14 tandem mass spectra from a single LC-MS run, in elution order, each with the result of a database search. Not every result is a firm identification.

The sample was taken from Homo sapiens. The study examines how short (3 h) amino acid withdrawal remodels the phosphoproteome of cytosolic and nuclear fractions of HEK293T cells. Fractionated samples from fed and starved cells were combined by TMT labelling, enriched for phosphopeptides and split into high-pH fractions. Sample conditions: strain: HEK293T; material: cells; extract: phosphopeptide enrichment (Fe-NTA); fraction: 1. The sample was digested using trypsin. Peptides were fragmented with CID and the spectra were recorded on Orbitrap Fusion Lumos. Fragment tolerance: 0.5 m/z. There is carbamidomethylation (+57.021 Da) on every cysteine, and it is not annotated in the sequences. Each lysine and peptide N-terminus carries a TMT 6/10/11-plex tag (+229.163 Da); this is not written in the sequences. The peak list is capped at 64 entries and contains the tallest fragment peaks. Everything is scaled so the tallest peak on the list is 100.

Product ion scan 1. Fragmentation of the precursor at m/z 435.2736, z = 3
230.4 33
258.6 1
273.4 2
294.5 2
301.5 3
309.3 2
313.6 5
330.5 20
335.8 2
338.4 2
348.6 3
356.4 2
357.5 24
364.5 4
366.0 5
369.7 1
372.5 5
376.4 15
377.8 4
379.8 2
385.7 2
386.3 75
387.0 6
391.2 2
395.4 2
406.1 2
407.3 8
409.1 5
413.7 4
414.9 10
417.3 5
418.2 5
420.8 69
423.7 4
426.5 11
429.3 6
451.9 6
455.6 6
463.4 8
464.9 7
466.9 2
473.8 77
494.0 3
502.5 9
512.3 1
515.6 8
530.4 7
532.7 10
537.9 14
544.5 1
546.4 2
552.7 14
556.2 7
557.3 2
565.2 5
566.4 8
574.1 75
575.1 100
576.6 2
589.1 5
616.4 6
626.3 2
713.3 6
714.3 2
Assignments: y4++ = 366.0, b2+ = 372.5, y1+ = 376.4, y5-H2O++ = 407.3, y6++ = 466.9, y7++ = 502.5, y2+ = 532.7
Proposed peptide: AATTPTRK
Confidence: about even
Alternatives: none

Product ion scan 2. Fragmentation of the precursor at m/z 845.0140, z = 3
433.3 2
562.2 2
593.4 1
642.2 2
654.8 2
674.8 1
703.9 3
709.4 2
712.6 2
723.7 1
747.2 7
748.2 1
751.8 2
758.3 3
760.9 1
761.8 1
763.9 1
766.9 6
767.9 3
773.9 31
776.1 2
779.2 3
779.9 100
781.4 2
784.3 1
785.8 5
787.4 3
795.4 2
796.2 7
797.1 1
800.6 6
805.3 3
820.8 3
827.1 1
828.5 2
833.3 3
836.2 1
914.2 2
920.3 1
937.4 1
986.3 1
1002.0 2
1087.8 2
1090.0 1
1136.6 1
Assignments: y2+ = 433.3, y9-H3PO4++ = 654.8, y9++ = 703.9, b11-H3PO4++ = 758.3, y5-H2O+ = 787.4, y5+ = 805.3
Proposed peptide: QNGSNDS[+79.9663]DRYS[+79.9663]DNEEGK
Confidence: more likely than not
Alternatives: QNGS[+79.9663]NDSDRYS[+79.9663]DNEEGK (less likely)
The site of the modification is ambiguous.

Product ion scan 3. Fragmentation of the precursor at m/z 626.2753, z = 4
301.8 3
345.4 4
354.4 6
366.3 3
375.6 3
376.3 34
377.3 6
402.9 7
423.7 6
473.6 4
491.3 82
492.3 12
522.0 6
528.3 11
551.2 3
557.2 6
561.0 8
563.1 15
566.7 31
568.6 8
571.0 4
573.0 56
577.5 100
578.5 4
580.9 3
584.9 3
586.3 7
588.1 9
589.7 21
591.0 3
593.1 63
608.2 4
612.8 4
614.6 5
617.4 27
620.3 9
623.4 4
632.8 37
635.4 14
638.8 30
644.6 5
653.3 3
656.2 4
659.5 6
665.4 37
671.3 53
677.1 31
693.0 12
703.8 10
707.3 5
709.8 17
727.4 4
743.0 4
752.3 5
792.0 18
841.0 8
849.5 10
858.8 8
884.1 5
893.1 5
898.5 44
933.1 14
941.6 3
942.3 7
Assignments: y1+ = 376.3, y1+ isotope = 377.3, y2+ = 491.3, y2+ isotope = 492.3, b6-H3PO4++ = 522.0, b7-H3PO4++ = 586.3, y8++ = 617.4, y3+ = 620.3, y9-H3PO4++ = 632.8, b7++ = 635.4, b8++ = 693.0, y4+ = 707.3, b9-H3PO4++ = 727.4, b10-H3PO4++ = 792.0, b10++ = 841.0, b11-H3PO4++ = 849.5, b12-H3PO4++ = 893.1, b11++ = 898.5, b12-H2O++ = 933.1
Proposed peptide: SGKNS[+79.9663]QEDS[+79.9663]EDSEDK
Confidence: highly likely
Alternatives: S[+79.9663]GKNSQEDS[+79.9663]EDSEDK (less likely)
The site of the modification is ambiguous.
Mods: phosphorylation on S5 and phosphorylation on S9
Calculated monoisotopic mass: 2501.0816 Da
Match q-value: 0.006

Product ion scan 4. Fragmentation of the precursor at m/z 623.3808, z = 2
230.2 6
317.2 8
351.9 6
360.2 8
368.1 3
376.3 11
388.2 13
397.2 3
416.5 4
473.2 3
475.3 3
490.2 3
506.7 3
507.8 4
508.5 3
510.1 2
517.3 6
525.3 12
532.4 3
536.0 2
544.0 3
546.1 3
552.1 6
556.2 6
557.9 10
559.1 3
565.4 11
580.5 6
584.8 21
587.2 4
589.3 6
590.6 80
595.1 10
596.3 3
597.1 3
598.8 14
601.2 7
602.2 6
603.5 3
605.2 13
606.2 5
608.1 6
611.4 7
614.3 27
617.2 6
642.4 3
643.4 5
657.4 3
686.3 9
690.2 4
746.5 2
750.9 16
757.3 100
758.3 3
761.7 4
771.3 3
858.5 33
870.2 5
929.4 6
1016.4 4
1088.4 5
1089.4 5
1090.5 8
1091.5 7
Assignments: b1+ = 317.2, a2+ = 360.2, y1+ = 376.3, b2+ = 388.2, y2+ = 475.3, y3+ = 532.4, b4+ = 556.2, y4+ = 589.3, p-H2O++ = 614.3, b5+ = 657.4, a6+ = 686.3, b7+ = 771.3, y7+ = 858.5, y8+ = 929.4
Proposed peptide: SAPATGGVK
Confidence: almost certain
Alternatives: none
Mods: only the fixed ones
Calculated monoisotopic mass: 1244.7494 Da
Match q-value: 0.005

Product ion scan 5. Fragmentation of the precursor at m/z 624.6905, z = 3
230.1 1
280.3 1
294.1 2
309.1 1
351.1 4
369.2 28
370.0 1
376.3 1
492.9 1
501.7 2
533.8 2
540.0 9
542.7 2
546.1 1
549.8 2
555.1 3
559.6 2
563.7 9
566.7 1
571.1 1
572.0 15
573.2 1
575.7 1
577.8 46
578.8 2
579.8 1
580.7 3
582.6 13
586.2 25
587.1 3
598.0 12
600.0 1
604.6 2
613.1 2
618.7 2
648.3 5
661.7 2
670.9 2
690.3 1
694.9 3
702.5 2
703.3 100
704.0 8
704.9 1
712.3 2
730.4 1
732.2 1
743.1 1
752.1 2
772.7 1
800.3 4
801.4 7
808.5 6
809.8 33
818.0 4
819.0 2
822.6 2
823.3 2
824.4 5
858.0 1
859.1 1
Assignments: y3+ = 369.2, y3+ isotope = 370.0, b6++ = 563.7, y10-H2O++ or y10-NH3++ = 586.2, y6-H3PO4+ = 648.3, b9-H3PO4++ = 703.3, b10-H3PO4++ = 752.1
Proposed peptide: KPNATRPVT[+79.9663]PPR
Confidence: about even
Alternatives: none

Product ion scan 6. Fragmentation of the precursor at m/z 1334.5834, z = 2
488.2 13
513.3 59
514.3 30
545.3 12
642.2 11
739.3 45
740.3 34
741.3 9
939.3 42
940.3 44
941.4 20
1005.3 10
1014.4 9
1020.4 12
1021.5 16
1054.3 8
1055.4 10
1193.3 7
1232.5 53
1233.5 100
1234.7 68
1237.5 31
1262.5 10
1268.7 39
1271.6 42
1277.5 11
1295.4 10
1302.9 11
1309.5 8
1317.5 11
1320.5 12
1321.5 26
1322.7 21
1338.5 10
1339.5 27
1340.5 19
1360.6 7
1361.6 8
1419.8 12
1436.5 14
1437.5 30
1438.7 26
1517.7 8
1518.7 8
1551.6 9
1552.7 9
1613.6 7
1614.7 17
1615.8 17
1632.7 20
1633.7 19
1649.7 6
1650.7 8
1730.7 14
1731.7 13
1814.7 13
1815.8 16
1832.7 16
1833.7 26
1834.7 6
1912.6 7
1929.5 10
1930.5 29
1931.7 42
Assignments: b2+ = 488.2, y5+ = 513.3, b3+ = 545.3, y6+ or b4+ = 642.2, y7+ or b5+ = 739.3, y9+ = 939.3, y20++ = 1014.4, b8+ = 1020.4, y10+ = 1054.3, b10+ = 1232.5, b11-H2O+ = 1271.6, y14-H3PO4+ = 1338.5, b12+ = 1360.6, y14+ = 1436.5, y15+ = 1551.6, y15+ isotope = 1552.7, b14+ = 1614.7, b14+ isotope = 1615.8, y18-H2O+ = 1814.7, y18+ = 1832.7
Proposed peptide: EEGPPPPSPDGAS[+79.9663]SDAEPEPPSGR
Confidence: about even
Alternatives: EEGPPPPSPDGASS[+79.9663]DAEPEPPSGR (less likely)
The site of the modification is ambiguous.

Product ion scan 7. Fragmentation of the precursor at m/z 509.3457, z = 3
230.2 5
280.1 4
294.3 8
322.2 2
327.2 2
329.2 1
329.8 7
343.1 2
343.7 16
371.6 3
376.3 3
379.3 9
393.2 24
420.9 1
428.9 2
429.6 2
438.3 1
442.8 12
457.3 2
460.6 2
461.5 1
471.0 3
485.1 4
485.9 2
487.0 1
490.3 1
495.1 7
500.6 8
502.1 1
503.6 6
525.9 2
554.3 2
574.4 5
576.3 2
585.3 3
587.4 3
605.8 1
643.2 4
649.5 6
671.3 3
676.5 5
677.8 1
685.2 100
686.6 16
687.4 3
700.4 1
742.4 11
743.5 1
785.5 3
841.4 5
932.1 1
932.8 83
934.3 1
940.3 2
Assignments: none made
Proposed peptide: no confident match

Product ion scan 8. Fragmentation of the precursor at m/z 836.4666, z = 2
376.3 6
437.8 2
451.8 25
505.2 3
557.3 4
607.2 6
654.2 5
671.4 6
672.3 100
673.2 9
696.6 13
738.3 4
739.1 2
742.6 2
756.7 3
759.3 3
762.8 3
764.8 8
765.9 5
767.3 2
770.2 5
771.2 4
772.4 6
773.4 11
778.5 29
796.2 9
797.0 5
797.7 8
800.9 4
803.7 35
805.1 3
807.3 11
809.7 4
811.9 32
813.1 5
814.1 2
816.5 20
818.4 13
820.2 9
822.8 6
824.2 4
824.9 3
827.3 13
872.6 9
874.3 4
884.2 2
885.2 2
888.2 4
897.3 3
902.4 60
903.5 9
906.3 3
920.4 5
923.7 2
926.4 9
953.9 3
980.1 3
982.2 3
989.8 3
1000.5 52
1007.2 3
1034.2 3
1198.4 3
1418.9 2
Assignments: y1+ = 376.3, y6-H3PO4++ = 451.8, b3+ = 557.3, y9++ = 671.4, b4+ = 672.3, b4+ isotope = 673.2, p-H2O++ = 827.3, y6-H3PO4+ = 902.4, y6+ = 1000.5
Proposed peptide: TLLDPGRFS[+79.9663]K
Confidence: about even
Alternatives: none

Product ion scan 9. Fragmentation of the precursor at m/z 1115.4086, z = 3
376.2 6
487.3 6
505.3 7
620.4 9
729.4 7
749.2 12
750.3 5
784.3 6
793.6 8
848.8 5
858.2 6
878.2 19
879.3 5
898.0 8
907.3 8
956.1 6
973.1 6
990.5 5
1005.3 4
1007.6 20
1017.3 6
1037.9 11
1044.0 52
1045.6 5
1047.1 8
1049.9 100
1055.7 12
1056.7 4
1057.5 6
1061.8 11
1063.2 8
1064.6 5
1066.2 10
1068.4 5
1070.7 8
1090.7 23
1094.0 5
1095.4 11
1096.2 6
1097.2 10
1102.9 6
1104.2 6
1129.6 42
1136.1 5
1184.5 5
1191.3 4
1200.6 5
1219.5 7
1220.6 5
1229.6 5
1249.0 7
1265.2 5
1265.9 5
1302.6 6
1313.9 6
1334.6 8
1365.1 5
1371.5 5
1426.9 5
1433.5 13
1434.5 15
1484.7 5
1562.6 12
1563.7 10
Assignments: none made
Proposed peptide: unidentified

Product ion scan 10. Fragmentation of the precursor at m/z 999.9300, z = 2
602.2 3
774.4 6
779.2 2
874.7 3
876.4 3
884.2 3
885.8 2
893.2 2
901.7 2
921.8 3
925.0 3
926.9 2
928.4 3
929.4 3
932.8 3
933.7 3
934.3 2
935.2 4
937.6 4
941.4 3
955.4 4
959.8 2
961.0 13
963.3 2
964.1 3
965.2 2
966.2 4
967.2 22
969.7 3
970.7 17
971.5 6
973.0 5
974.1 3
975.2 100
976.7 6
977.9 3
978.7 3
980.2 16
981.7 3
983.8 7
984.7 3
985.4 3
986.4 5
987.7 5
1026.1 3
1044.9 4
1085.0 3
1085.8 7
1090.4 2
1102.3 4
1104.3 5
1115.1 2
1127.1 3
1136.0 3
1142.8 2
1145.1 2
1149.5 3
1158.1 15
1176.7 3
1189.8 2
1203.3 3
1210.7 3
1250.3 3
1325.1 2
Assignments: none made
Proposed peptide: none found

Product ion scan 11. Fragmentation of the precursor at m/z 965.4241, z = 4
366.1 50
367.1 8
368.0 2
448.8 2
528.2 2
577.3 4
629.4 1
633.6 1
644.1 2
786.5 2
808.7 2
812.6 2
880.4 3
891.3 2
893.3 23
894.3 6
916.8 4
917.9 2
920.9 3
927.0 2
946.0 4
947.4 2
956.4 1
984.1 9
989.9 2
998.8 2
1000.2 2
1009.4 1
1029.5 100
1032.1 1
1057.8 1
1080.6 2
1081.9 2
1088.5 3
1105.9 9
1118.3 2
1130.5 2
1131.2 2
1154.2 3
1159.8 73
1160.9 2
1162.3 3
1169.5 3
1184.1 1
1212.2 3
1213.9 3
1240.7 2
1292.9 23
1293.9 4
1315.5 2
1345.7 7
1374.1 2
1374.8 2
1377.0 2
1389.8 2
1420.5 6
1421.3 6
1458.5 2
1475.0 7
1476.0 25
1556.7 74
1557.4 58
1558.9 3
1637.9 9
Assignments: none made
Proposed peptide: not identified

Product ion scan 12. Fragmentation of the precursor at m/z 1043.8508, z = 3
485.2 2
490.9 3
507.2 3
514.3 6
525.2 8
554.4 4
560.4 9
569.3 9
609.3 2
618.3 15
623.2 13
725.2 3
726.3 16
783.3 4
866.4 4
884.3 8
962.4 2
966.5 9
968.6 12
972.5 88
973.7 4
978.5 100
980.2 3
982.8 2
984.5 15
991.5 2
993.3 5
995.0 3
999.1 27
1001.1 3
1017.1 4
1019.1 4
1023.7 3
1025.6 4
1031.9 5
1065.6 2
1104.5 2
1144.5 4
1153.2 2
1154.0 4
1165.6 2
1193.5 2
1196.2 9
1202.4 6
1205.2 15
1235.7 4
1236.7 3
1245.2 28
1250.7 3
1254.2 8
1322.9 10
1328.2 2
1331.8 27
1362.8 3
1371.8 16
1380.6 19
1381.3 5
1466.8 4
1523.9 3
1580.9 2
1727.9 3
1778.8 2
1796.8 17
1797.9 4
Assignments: y7-H3PO4++ = 485.2, b3+ = 514.3, y5-H3PO4+ = 525.2, y14-H3PO4+++ = 560.4, y9-H3PO4++ = 569.3, y9++ = 618.3, y5+ = 623.2, b5+ = 726.3, b7-H2O+ = 866.4, b7+ = 884.3, y6-H2O+ = 962.4, b19++ = 1031.9, b10+ = 1165.6, b21-H3PO4++ = 1205.2, b21-H2O++ = 1245.2, b24-H3PO4++ = 1380.6, b13+ = 1466.8, b14+ = 1523.9, b15+ = 1580.9, b16+ = 1727.9, b17-H3PO4+ = 1796.8, b17-H3PO4+ isotope = 1797.9
Proposed peptide: GLNPDGTPALSTLGGFS[+79.9663]PASKPSS[+79.9663]PR
Confidence: highly likely
Alternatives: GLNPDGTPALSTLGGFS[+79.9663]PASKPS[+79.9663]SPR (less likely)
The site of the modification is ambiguous.
Mods: phosphorylation on S17 and phosphorylation on S24
Calculated monoisotopic mass: 3128.5350 Da
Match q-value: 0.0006

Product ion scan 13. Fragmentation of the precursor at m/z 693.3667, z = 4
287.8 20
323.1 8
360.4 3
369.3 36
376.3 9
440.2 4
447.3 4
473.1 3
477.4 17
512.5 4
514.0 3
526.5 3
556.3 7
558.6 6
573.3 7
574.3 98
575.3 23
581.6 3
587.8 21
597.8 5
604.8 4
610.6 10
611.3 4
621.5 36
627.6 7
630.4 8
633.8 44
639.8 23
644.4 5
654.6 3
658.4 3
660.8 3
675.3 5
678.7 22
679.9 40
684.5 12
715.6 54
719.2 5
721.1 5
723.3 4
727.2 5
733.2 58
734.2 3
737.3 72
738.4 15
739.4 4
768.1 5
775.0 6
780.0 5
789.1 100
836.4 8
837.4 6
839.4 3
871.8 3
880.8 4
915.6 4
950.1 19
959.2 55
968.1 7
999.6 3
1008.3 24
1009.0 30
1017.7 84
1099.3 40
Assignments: y3++ = 287.8, y4++ = 369.3, y1+ = 376.3, y2+ = 477.4, y3+ = 574.3, y3+ isotope = 575.3, b2-H2O+ = 611.3, b8++ = 630.4, b9++ = 679.9, b10++ = 715.6, y4+ = 737.3, y4+ isotope = 738.4, b11++ = 789.1, y5+ = 836.4, b15-H2O++ = 959.2, b15++ = 968.1, b16-NH3++ or b16-H2O++ = 1009.0, b16++ = 1017.7, b17++ = 1099.3
Proposed peptide: RY[+79.9663]SDLTTLVAFPSSSVYPTK
Confidence: more likely than not
Alternatives: RYSDLTT[+79.9663]LVAFPSSSVYPTK (less likely); RYSDLT[+79.9663]TLVAFPSSSVYPTK (less likely); RYS[+79.9663]DLTTLVAFPSSSVYPTK (less likely)
The site of the modification is ambiguous.

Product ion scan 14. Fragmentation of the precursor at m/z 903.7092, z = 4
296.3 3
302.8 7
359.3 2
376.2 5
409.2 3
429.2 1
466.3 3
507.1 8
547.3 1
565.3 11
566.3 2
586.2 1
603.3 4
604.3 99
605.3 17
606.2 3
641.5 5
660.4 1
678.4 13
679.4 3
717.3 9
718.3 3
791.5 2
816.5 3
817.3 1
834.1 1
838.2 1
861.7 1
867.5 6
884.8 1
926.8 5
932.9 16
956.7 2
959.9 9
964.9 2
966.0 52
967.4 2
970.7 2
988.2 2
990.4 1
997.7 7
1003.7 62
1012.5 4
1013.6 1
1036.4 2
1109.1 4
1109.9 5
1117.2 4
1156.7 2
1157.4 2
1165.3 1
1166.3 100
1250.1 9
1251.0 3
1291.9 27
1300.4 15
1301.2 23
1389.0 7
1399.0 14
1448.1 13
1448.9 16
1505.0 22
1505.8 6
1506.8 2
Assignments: y3++ = 302.8, y1+ = 376.2, y3+ = 604.3, y3+ isotope = 605.3, y10++ = 641.5, y4+ = 717.3, y4+ isotope = 718.3, y5+ = 816.5, y5+ isotope = 817.3, y7+ = 1012.5, y7+ isotope = 1013.6, b18-H3PO4++ = 1117.2, b18++ = 1166.3, b20++ = 1250.1, b21-H2O++ or b21-NH3++ = 1291.9, b21++ or b22-H3PO4++ = 1300.4, b24-H3PO4++ or b23++ = 1399.0, b24++ = 1448.1, b25++ = 1505.0
Proposed peptide: AQPFGFIDS[+79.9663]DTDAEEERIPATPVVIPMK
Confidence: more likely than not
Alternatives: AQPFGFIDSDT[+79.9663]DAEEERIPATPVVIPMK (less likely); AQPFGFIDSDTDAEEERIPAT[+79.9663]PVVIPMK (less likely)
The site of the modification is ambiguous.